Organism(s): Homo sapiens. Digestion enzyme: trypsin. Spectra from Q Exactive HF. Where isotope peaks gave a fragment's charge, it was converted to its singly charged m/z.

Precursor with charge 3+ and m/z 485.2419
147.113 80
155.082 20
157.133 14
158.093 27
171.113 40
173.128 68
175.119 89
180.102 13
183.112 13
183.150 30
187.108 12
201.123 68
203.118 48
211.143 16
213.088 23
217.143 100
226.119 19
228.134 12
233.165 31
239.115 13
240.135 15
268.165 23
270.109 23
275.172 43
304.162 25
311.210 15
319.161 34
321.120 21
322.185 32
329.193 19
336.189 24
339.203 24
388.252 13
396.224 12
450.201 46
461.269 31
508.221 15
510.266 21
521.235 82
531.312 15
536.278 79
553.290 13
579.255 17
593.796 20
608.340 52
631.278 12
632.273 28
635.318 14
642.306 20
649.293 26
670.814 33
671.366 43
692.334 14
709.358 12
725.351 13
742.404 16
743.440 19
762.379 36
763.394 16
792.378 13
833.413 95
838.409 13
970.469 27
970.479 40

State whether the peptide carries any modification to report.
None.

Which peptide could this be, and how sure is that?
IGPDTHAIQAMGDK (0.99)

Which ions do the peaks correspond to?
833.41  y8
521.24  y5
147.11  y1
450.20  y4
970.48  y9
171.11  b2
762.38  y7
319.16  y3
670.81  y13 2+
322.19  int. HAI
632.27  y6-NH3
649.29  y6
270.11  int. GPD
268.17  b3
642.31  y12 2+
692.33  b7
635.32  int. PDTHAI
631.28  y6-H2O